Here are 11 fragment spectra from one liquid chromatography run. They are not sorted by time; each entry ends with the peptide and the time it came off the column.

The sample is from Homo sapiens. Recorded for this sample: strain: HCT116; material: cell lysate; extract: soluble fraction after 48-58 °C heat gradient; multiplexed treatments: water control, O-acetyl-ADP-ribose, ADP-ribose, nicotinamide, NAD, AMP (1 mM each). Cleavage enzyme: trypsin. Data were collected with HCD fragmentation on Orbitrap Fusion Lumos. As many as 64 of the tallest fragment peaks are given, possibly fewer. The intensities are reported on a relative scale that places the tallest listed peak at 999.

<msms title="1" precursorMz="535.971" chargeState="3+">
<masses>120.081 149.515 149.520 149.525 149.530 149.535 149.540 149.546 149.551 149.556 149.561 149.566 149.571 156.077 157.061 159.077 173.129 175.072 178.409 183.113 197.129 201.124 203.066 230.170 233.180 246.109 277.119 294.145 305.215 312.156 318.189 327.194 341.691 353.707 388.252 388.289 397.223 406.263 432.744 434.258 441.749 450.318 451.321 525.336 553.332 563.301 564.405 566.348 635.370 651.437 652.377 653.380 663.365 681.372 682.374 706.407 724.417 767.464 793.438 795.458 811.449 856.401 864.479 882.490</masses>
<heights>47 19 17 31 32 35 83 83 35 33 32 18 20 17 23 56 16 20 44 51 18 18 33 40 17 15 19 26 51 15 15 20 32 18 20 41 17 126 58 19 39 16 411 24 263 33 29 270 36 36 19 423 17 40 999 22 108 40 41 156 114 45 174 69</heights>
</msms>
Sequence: [TMTpro]-TFEISASDK[TMTpro]
Confidence: high
Peak identities: imm(F) (120.081); SA internal (159.077); IS-CO internal (173.129); SD-CO internal (175.072); IS-H2O internal (183.113); IS internal (201.124); SD internal (203.066); SAS internal (246.109); FE internal (277.119); cleaved tag (305.215); y3-H2O++ (318.189); y3++ (327.194); y4-H2O++ (353.707); y5-H2O++ (397.223); b1+ (406.263); y1+ (451.321); a2+ (525.336); b2+ (553.332); y2+ (566.348); y3-H2O+ (635.370); y3+ (653.380); b3+ (682.374); y4-H2O+ (706.407); y4+ (724.417); a4+ (767.464); y5-H2O+ (793.438); b4+ (795.458); y5+ (811.449); b5-H2O+ (864.479); b5+ (882.490)
Retention time: 34.0 min

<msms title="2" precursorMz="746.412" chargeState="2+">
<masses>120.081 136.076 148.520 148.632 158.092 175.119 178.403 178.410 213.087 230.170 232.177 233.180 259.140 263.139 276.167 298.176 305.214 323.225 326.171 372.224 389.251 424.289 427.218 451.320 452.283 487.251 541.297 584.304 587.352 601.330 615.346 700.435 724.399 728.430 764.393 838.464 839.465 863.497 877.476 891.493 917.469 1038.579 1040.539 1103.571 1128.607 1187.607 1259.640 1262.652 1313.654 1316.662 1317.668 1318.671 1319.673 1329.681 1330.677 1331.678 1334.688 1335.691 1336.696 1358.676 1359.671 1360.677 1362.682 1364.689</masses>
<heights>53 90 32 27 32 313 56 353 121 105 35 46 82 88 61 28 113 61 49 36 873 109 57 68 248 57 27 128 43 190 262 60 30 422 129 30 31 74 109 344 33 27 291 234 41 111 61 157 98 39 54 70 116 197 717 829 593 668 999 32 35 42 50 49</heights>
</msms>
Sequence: [TMTpro]-FYLYPDITR
Confidence: high
Peak identities: imm(F) (120.081); imm(Y) (136.076); y1-NH3+ (158.092); y1+ (175.119); y2-NH3+ (259.140); y2+ (276.167); cleaved tag (305.214); PDI internal (326.171); y3-NH3+ (372.224); y3+ (389.251); a1+ (424.289); PDIT internal (427.218); b1+ (452.283); y4-NH3+ (487.251); y5-NH3+ (584.304); a2+ (587.352); y5+ (601.330); b2+ (615.346); a3+ (700.435); b3+ (728.430); y6+ (764.393); a4+ (863.497); y7+ (877.476); b4+ (891.493); y8+ (1040.539); b6+ (1103.571)
Retention time: 66.8 min

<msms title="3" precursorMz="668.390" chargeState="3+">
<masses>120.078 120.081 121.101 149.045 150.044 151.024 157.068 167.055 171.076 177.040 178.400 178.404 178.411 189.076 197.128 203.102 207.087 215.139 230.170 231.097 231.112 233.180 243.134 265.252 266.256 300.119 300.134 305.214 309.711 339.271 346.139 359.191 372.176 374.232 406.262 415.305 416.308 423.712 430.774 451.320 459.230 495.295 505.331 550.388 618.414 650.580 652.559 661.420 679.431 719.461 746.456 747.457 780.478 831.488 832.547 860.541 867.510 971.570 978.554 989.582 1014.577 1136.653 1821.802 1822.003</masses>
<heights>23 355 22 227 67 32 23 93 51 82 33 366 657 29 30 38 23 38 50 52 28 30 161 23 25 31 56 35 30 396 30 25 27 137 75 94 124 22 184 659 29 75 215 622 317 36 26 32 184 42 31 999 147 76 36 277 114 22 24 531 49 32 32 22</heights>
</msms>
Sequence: [TMTpro]-TVIEIEFSTEVK[TMTpro]
Confidence: high
Peak identities: imm(F) (120.081); TE-CO internal (203.102); IE-CO internal (215.139); TE internal (231.097); IE internal (243.134); cleaved tag (305.214); EIE internal (372.176); b1+ (406.262); y1+ (451.320); b2+ (505.331); y2+ (550.388); b3+ (618.414); y3-H2O+ (661.420); y3+ (679.431); a4+ (719.461); b4+ (747.457); y4+ (780.478); a5+ (832.547); b5+ (860.541); y5+ (867.510); b6-H2O+ (971.570); b6+ (989.582); y6+ (1014.577); b7+ (1136.653)
Retention time: 88.1 min

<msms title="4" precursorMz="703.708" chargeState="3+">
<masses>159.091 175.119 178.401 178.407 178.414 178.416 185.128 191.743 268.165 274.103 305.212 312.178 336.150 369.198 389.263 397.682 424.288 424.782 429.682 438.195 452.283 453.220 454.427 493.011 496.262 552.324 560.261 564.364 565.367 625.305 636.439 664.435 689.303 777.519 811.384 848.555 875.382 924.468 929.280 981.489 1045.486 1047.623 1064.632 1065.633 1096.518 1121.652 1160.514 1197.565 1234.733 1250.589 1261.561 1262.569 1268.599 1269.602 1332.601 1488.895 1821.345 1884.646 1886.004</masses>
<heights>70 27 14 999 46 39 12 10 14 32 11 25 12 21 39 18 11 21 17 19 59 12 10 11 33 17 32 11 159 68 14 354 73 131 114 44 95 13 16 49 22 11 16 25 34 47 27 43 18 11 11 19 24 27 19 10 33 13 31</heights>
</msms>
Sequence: [TMTpro]-FLVLATDGLWETM[Oxidation]HR
Confidence: high
Peak identities: imm(W) (159.091); y1+ (175.119); LA internal (185.128); TDG internal (274.103); cleaved tag (305.212); y2+ (312.178); y5-H2O++ (336.150); a1+ (424.288); y6-NH3++ (429.682); y6++ (438.195); b1+ (452.283); y4-CH4SO+ (496.262); y4+ (560.261); b2+ (565.367); y5-CH4SO+ (625.305); a3+ (636.439); b3+ (664.435); y5+ (689.303); b4+ (777.519); y6-CH4SO+ (811.384); b5+ (848.555); y6+ (875.382); y7-CH4SO+ (924.468); y8-CH4SO+ (981.489); y8+ (1045.486); b7+ (1064.632); y9-CH4SO+ (1096.518); b8+ (1121.652); y9+ (1160.514); y10-CH4SO+ (1197.565); b9+ (1234.733); y10+ (1261.561); y11-CH4SO+ (1268.599); y11-CH4SO+ M+1 (1269.602); y11+ (1332.601)
Retention time: 84.4 min

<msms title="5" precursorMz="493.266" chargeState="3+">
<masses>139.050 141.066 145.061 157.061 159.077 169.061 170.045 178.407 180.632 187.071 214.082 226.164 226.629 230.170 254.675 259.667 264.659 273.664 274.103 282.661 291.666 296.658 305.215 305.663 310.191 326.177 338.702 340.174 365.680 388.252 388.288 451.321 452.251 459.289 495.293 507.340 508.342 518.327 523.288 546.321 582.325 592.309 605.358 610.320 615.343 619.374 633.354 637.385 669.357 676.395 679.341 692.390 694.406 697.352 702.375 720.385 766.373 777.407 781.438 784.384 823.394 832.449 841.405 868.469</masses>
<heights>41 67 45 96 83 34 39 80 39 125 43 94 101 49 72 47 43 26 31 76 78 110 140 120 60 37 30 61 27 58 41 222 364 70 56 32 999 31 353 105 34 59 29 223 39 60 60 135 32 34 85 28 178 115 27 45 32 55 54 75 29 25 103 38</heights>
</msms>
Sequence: [TMTpro]-M[Oxidation]ASSSGEGK[TMTpro]
Confidence: high
Peak identities: AS-H2O internal (141.066); SG internal (145.061); AS internal (159.077); GE-H2O internal (169.061); GE internal (187.071); y1++ (226.164); y2++ (254.675); SGE internal (274.103); cleaved tag (305.215); y3-H2O++ (310.191); y4-H2O++ (338.702); y1+ (451.321); b1+ (452.251); b2-CH4SO+ (459.289); a2+ (495.293); y2+ (508.342); b2+ (523.288); b3-CH4SO+ (546.321); a3+ (582.325); b3-H2O+ (592.309); b3+ (610.320); y3-H2O+ (619.374); b4-CH4SO+ (633.354); y3+ (637.385); a4+ (669.357); y4-H2O+ (676.395); b4-H2O+ (679.341); y4+ (694.406); b4+ (697.352); b5-CH4SO+ (720.385); b5-H2O+ (766.373); b6-CH4SO+ (777.407); y5+ (781.438); b5+ (784.384); b6-H2O+ (823.394); b6+ (841.405); y6+ (868.469)
Retention time: 9.5 min

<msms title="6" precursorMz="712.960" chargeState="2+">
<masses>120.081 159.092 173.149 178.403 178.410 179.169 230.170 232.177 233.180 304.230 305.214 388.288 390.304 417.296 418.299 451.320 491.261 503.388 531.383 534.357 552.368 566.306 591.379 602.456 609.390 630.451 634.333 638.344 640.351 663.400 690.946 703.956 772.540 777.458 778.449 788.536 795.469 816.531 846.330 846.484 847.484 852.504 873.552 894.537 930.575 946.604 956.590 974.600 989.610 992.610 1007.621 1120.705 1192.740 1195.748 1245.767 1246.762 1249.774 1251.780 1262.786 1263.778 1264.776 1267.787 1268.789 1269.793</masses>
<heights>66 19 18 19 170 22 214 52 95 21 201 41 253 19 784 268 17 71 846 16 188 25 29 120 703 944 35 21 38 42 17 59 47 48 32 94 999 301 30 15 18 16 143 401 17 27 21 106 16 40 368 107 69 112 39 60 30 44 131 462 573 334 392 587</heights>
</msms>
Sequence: [TMTpro]-LLVWGTK[TMTpro]
Confidence: high
Peak identities: imm(W) (159.092); cleaved tag (305.214); a1+ (390.304); b1+ (418.299); y1+ (451.320); a2+ (503.388); b2+ (531.383); y2-H2O+ (534.357); y2+ (552.368); y3-H2O+ (591.379); a3+ (602.456); y3+ (609.390); b3+ (630.451); prec-H2O++ (703.956); y4-H2O+ (777.458); y4-NH3+ (778.449); a4+ (788.536); y4+ (795.469); b4+ (816.531); b5+ (873.552); y5+ (894.537); a6+ (946.604); b6-H2O+ (956.590); b6+ (974.600); y6-H2O+ (989.610); y6+ (1007.621)
Retention time: 70.2 min

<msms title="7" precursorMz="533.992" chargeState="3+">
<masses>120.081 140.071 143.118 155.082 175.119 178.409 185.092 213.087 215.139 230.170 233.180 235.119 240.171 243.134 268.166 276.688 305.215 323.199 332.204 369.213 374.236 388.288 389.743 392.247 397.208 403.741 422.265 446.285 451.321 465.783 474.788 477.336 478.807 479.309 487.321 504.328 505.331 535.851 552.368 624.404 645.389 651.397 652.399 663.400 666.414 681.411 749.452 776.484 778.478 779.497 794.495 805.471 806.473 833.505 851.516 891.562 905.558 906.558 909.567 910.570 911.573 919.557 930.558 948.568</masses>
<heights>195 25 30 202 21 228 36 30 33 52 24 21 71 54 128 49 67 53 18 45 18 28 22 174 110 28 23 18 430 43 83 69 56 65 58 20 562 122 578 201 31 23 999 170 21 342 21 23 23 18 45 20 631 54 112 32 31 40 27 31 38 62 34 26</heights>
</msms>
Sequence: [TMTpro]-SLFPGLETK[TMTpro]
Confidence: high
Peak identities: imm(F) (120.081); PG internal (155.082); LE-CO internal (215.139); LE internal (243.134); PGL internal (268.166); y2++ (276.688); cleaved tag (305.215); y3-H2O++ (332.204); b1+ (392.247); PGLE internal (397.208); y1+ (451.321); y6-H2O++ (465.783); y6++ (474.788); a2+ (477.336); b2-H2O+ (487.321); b2+ (505.331); y2+ (552.368); a3+ (624.404); b3+ (652.399); y3-H2O+ (663.400); y3+ (681.411); b4+ (749.452); y4-H2O+ (776.484); a5+ (778.478); y4+ (794.495); b5+ (806.473); y5-H2O+ (833.505); y5+ (851.516); a6+ (891.562); b6+ (919.557); y6-H2O+ (930.558); y6+ (948.568)
Retention time: 66.3 min

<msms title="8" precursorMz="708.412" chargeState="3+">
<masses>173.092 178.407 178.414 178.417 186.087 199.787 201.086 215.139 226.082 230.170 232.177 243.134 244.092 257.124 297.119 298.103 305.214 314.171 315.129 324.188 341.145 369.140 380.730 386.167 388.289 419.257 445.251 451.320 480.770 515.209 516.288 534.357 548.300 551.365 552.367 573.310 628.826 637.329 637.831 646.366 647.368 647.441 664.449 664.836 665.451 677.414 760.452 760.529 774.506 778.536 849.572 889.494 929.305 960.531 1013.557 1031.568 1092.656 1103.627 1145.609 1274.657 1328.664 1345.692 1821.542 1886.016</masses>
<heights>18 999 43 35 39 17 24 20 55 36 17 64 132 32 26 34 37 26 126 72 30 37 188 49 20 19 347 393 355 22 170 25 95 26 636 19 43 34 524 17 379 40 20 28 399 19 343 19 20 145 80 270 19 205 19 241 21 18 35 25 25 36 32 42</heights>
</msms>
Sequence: [TMTpro]-NEVIEAANEALLTK[TMTpro]
Confidence: high
Peak identities: EA-CO internal (173.092); AN internal (186.087); EA internal (201.086); LT internal (215.139); NE-H2O internal (226.082); IE internal (243.134); NE internal (244.092); AAN internal (257.124); ANE-H2O internal (297.119); cleaved tag (305.214); IEA internal (314.171); ANE internal (315.129); EAAN internal (386.167); b1+ (419.257); y1+ (451.320); y2-H2O+ (534.357); b2+ (548.300); y2+ (552.367); b3+ (647.368); y3-H2O+ (647.441); y3+ (665.451); b4+ (760.452); y4-H2O+ (760.529); y4+ (778.536); y5+ (849.572); b5+ (889.494); b6+ (960.531); b7-H2O+ (1013.557); b7+ (1031.568); y7+ (1092.656); b8+ (1145.609); b9+ (1274.657); b10-NH3+ (1328.664); b10+ (1345.692)
Retention time: 74.0 min

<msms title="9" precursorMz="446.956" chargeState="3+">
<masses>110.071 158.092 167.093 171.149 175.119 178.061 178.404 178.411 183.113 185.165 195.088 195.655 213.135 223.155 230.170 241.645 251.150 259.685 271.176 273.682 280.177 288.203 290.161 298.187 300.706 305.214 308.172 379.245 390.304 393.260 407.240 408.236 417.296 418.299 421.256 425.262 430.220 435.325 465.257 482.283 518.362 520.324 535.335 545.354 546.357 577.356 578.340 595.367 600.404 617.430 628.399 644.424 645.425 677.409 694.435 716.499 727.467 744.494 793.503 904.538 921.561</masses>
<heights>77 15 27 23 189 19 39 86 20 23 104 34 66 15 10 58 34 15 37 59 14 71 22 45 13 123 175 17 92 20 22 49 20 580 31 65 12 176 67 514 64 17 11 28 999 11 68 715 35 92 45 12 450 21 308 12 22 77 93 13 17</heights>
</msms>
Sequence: [TMTpro]-LQVVLGHLR
Confidence: high
Peak identities: imm(H) (110.071); y1-NH3+ (158.092); GH-CO internal (167.093); y1+ (175.119); GH internal (195.088); y3++ (213.135); HL-CO internal (223.155); y4++ (241.645); HL internal (251.150); y2-NH3+ (271.176); y2+ (288.203); y5++ (298.187); cleaved tag (305.214); LGH internal (308.172); a1+ (390.304); VLGH internal (407.240); y3-NH3+ (408.236); b1+ (418.299); LGHL internal (421.256); y3+ (425.262); y4-NH3+ (465.257); y4+ (482.283); a2+ (518.362); b2+ (546.357); y5-NH3+ (578.340); y5+ (595.367); a3+ (617.430); b3-NH3+ (628.399); b3+ (645.425); y6-NH3+ (677.409); y6+ (694.435); a4+ (716.499); b4-NH3+ (727.467); b4+ (744.494); y7+ (793.503); y8-NH3+ (904.538); y8+ (921.561)
Retention time: 56.9 min

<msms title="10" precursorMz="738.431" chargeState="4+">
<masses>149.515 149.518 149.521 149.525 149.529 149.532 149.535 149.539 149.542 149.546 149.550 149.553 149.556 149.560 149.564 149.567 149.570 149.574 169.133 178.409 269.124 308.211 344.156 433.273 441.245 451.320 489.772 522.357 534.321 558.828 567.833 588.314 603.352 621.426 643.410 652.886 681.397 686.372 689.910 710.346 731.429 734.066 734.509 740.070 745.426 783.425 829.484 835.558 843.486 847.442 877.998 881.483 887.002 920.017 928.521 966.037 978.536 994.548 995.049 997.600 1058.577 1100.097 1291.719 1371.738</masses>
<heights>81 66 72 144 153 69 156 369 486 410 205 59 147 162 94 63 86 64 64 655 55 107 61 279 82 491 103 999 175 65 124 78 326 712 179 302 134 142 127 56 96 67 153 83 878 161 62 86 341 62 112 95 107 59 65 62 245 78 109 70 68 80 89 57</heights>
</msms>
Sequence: [TMTpro]-QPIPVASHAVGQPVSTGGQTLVAK[TMTpro]
Confidence: high
Peak identities: TGGQ internal (344.156); b1+ (433.273); y1+ (451.320); y2+ (522.357); b8-H2O++ (558.828); b8++ (567.833); b9++ (603.352); y3+ (621.426); b3+ (643.410); b10++ (652.886); b11++ (681.397); y12++ (731.429); y4+ (734.509); b12++ (745.426); y5+ (835.558); b14++ (843.486); b15-H2O++ (877.998); b15++ (887.002); b16-H2O++ (928.521); b17++ (966.037); b18++ (994.548); b18++ M+1 (995.049); b7+ (997.600); b19++ (1058.577); b20-H2O++ (1100.097)
Retention time: 46.5 min

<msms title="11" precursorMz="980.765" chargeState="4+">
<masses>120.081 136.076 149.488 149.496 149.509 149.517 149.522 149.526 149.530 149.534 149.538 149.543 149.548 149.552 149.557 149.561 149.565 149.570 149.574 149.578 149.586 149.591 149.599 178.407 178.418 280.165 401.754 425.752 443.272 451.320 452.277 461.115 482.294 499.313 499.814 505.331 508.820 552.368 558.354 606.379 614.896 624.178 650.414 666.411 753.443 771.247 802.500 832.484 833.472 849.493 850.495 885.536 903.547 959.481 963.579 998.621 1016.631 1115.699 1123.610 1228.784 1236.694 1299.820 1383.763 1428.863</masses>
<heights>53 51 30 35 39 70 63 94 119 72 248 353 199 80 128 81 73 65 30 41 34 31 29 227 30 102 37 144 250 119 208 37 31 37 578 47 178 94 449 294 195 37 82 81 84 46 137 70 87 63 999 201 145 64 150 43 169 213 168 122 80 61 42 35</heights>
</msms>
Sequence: [TMTpro]-SLTPVTLVLAEDGTIVDDDDYFLC[Carbamidomethyl]LPSNTK[TMTpro]
Confidence: high
Peak identities: imm(F) (120.081); imm(Y) (136.076); y5++ (425.752); y1+ (451.320); DDDD internal (461.115); y6++ (482.294); b2+ (505.331); y2+ (552.368); b3+ (606.379); y3+ (666.411); y4+ (753.443); b5+ (802.500); y5-H2O+ (832.484); y5-NH3+ (833.472); y5+ (850.495); b6-H2O+ (885.536); b6+ (903.547); y6+ (963.579); b7-H2O+ (998.621); b7+ (1016.631); b8+ (1115.699); y7+ (1123.610); b9+ (1228.784); y8+ (1236.694); b10+ (1299.820); y9+ (1383.763); b11+ (1428.863)
Retention time: 88.5 min